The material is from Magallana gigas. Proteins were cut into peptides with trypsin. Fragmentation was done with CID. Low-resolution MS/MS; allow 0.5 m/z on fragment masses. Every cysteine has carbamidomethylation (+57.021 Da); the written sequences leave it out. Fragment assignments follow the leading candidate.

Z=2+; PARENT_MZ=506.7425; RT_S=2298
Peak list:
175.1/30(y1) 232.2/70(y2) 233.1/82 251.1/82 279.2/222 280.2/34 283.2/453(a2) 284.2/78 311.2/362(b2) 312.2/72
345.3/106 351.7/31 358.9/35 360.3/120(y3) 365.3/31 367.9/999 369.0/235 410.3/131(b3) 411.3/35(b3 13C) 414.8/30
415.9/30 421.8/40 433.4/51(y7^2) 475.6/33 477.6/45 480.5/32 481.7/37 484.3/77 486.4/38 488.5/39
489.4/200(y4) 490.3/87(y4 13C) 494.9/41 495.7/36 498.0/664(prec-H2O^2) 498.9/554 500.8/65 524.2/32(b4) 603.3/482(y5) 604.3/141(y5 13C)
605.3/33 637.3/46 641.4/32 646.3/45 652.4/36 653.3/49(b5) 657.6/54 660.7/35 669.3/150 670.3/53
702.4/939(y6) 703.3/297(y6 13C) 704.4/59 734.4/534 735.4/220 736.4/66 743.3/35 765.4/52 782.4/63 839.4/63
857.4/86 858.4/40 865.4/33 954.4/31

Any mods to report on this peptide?
Modifications to report: none.

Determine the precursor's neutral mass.
Result 1011.470 Da; calc: (m/z − 1.00728) × 2.

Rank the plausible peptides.
FYVNEQGR - highly likely

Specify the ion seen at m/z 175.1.
You are looking at y1 at m/z 175.1, which corresponds to the last residue (R), charge 1+.

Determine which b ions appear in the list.
b2, b3, b4 and b5.

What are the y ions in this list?
y1, y2, y3, y4, y5, y6 and y7.

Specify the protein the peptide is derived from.
28S ribosomal protein S9, mitochondrial (A0A8W8JAP3), residues 270 to 277 (shared; other genes: 3).